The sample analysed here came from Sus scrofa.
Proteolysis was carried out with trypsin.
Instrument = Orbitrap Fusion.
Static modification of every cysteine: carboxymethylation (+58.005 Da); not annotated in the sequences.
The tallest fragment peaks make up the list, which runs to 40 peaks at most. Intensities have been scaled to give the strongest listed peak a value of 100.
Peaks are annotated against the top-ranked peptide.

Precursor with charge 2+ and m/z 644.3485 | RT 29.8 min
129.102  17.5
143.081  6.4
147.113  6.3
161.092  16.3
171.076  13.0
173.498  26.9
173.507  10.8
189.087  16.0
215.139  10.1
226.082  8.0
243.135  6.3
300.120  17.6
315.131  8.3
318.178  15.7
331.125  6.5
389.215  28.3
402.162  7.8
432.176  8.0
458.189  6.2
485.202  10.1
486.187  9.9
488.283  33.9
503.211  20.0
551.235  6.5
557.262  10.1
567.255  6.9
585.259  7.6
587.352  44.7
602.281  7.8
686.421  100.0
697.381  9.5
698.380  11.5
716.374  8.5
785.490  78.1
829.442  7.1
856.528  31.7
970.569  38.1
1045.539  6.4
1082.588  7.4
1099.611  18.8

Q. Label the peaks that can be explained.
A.
129.102  y(1)-H2O
147.113  y(1)
161.092  a(2)
171.076  b(2)-H2O
189.087  b(2)
300.120  b(3)-H2O
315.131  int. ENA
318.178  y(3)
331.125  int. SEN
389.215  y(4)
402.162  int. SENA
432.176  b(4)
485.202  b(5)-H2O
486.187  b(5)-NH3
488.283  y(5)
503.211  b(5)
587.352  y(6)
602.281  b(6)
686.421  y(7)
785.490  y(8)
856.528  y(9)
970.569  y(10)
1082.588  y(11)-NH3
1099.611  y(11)

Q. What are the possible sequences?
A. TSENAVVVVAGNK - firm

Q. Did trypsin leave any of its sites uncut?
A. No.

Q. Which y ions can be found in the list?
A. y1, y3, y4, y5, y6, y7, y8, y9, y10 and y11.

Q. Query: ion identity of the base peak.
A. At m/z 686.421: y(7), corresponding to the last 7 residues (VVVAGNK), charge 1+.